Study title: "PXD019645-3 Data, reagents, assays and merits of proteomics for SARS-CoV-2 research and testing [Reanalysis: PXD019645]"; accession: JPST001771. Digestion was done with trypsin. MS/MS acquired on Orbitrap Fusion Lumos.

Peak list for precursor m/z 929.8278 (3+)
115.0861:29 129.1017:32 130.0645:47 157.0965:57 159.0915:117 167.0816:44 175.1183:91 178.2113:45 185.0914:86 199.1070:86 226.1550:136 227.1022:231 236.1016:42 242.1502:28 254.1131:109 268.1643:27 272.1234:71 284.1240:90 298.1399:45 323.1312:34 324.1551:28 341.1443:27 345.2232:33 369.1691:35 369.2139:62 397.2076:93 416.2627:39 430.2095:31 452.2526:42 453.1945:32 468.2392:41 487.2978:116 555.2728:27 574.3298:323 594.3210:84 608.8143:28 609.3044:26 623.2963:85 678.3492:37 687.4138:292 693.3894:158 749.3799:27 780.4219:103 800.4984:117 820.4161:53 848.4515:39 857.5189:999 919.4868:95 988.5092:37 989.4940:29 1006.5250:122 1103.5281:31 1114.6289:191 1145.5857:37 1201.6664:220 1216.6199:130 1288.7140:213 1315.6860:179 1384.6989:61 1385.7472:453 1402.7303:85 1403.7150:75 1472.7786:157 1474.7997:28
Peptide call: LGPEPEPKPEAAVSPSSWAGLLSAAGLR (prob. 0.99)
Modifications: none
Elemental formula: C125H199N33O39
Calculated mass: 2786.4603 Da
Bond coverage: 19 of 27
Measured neutral mass: 2786.462 Da
Stretches of unproven order: L1-P3, P5-E6, P7-K8, P9-A11, W18-A19, G26-L27
Peak annotations: y(9) (857.5189), y(14) (1385.7472), y(6) (574.3298), y(7) (687.4138), int PE (227.1022), y(12) (1201.6664), y(13) (1288.7140), y(11) (1114.6289), b(13) (1315.6860), y(14)++ (693.3894), y(15) (1472.7786), int PK (226.1550), b(12) (1216.6199), y(8) (800.4984), imm(W) (159.0915), y(5) (487.2978), int EAA-H2O (254.1131), b(4) (397.2076), y(1) (175.1183), int GPE (284.1240), int PE-CO (199.1070), int SP (185.0914), b(14) (1402.7303), b(6) (623.2963), int PKPEAA (594.3210), int EAA (272.1234), a(4) (369.2139), b(14)-H2O (1384.6989), int SP-CO (157.0965), int PEA (298.1399), int SP-H2O (167.0816), int PEPK (452.2526), y(4) (416.2627), b(8) (848.4515), b(11) (1145.5857), int PEPEPK (678.3492), y(3) (345.2232), int PEPE (453.1945), b(12)++ (608.8143), int AAV (242.1502), int PEP (324.1551), b(3) (268.1643), int PEAAVS (555.2728)